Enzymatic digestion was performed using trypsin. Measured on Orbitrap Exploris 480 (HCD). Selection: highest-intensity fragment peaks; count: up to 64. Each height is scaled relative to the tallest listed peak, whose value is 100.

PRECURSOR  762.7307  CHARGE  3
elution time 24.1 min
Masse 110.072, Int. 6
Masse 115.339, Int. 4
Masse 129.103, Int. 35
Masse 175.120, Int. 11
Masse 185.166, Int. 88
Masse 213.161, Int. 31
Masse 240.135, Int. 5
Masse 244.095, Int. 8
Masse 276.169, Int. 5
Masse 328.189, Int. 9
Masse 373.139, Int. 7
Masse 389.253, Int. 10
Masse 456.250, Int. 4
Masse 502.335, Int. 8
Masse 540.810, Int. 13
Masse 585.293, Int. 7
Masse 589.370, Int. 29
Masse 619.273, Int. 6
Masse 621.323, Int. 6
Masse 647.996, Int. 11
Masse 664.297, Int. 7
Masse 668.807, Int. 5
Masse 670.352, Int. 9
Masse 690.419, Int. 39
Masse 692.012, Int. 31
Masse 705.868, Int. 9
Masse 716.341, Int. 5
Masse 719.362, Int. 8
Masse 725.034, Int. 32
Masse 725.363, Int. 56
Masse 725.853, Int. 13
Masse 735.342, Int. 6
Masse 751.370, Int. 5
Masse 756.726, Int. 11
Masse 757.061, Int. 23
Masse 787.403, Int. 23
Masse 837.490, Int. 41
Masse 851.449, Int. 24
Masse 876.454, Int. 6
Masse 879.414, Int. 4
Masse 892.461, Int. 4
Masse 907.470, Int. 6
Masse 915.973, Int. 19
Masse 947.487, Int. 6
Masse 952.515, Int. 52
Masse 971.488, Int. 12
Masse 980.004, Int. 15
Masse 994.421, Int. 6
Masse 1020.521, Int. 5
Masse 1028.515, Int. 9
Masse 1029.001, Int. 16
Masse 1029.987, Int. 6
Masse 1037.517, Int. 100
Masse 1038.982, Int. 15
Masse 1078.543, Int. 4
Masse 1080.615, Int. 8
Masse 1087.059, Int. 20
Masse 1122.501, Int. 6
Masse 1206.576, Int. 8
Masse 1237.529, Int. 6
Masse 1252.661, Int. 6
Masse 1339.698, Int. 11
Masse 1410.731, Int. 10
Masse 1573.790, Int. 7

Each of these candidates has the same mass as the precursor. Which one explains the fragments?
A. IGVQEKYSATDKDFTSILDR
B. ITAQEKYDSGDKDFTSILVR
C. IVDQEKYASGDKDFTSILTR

Option C. Matched b and y ion counts: 4 for A, 2 for B and 29 for C.

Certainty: 99%
Peak labels: 175.12 [y1] | 185.17 [a2] | 213.16 [b2] | 244.10 [DQ internal] | 276.17 [y2] | 328.19 [b3] | 373.14 [DQE internal] | 389.25 [y3] | 456.25 [b4] | 502.34 [y4] | 540.81 [y9++] | 585.29 [b5] | 589.37 [y5] | 670.35 [y12++] | 690.42 [y6] | 692.01 [y18+++] | 705.87 [y13++] | 716.34 [b13-H2O++] | 725.03 [y19+++] | 725.36 [y19+++ iso1] | 756.73 [parent-H2O+++] | 757.06 [parent-NH3+++] | 787.40 [y14++] | 837.49 [y7] | 851.45 [y15++] | 876.45 [b7] | 915.97 [y16++] | 947.49 [b8] | 952.52 [y8] | 971.49 [y17-NH3++] | 980.00 [y17++] | 1028.52 [y18-H2O++] | 1029.00 [y18-NH3++] | 1037.52 [y18++] | 1078.54 [y19-NH3++] | 1080.62 [y9] | 1087.06 [y19++] | 1206.58 [b11] | 1252.66 [y11] | 1339.70 [y12] | 1410.73 [y13] | 1573.79 [y14]